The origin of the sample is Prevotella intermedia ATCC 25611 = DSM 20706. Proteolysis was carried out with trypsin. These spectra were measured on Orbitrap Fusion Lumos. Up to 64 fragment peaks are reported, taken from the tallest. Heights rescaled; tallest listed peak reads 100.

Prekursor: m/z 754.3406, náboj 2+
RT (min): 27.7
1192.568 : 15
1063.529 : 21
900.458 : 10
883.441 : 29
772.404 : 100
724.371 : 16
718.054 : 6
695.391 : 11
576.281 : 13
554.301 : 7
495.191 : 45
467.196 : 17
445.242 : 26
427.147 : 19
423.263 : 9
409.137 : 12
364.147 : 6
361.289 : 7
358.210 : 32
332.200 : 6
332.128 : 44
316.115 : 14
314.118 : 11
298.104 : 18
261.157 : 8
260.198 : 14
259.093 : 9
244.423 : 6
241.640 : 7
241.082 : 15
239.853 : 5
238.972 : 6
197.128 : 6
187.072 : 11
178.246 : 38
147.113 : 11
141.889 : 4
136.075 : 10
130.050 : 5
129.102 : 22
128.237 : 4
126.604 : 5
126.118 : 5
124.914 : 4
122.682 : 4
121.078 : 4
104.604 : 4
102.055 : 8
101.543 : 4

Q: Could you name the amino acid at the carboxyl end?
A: Lysine, i.e. K.

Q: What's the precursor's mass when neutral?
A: Subtract 1.00728 from the m/z and multiply the result by 2: 1506.667 Da.

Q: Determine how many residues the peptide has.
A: 13 residues long.

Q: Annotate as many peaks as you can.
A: 147.11 (y1 +K), 261.16 (y2 +N), 358.21 (y3 +P), 445.24 (y4 +S), 576.28 (y5 +M), 772.40 (y7 +PV), 900.46 (y8 +Q), 1063.53 (y9 +Y), 1192.57 (y10 +E), 187.07 (b2 +EG), 316.12 (b3 +E), 129.10 (y1-H2O), 883.44 (y8-NH3), 298.10 (b3-H2O), 427.15 (b4-H2O), 102.06 (a1), 197.13 (int. PV), 241.08 (int. EE-H2O), 259.09 (int. EE), 136.08 (Y immonium)

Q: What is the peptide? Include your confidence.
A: {"EGEEYQPVMSPNK": 0.99}

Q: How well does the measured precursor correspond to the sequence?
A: The m/z calculates to 754.3403, so the error is +0.4 ppm.

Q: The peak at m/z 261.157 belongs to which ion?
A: m/z 261.157, ion y2, the last 2 residues (NK), charge 1+.

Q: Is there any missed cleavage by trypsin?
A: None present.

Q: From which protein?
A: Oligopeptide transporter, OPT family (PI172_0829, A0AAD1F6Z8), residues 23 to 35; it is shared, with other genes numbering 9.